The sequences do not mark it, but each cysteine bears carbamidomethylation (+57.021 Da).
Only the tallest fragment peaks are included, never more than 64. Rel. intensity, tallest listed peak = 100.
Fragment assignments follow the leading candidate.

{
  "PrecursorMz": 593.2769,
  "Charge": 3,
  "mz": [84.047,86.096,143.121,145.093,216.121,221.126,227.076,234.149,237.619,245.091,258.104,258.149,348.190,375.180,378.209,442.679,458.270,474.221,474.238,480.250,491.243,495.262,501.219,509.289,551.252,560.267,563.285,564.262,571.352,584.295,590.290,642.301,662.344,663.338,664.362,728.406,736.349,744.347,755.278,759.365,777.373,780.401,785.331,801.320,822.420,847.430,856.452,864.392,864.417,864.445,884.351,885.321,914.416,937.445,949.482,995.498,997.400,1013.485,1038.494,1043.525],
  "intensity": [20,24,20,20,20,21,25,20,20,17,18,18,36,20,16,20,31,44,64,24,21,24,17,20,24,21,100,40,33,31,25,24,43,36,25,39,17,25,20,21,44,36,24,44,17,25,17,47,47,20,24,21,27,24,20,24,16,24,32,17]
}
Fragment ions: 234.149 = y2 +SK, 348.190 = y4 +GG, 563.285 = y6 +SQ, 662.344 = y7 +V, 777.373 = y8 +D, 864.417 = y9 +S, 801.320 = b7, 914.416 = b8 +L, 759.365 = y8-H2O, 480.250 = y10-H2O^2+, 143.121 = a2, 86.096 = immonium L/I
Top candidate: AVEQEDELSDVSQGGSK
Estimated confidence: probable
Other candidates: -
Mods: none
Chemical formula: C71H116N20O33
Monoisotopic mass: 1776.8014 Da
Precursor mass error: +4.2 ppm
Matched intensity: 27%
Backbone bonds with an ion: 7 of 16
Species: Homo sapiens
Observed mass: 1776.809 Da
Residues whose order the peaks leave open: A1-E7, S12-Q13, S16-K17

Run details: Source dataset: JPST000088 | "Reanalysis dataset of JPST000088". Derived from Homo sapiens. Protease used: trypsin. Mass spectrometer used: TripleTOF 5600.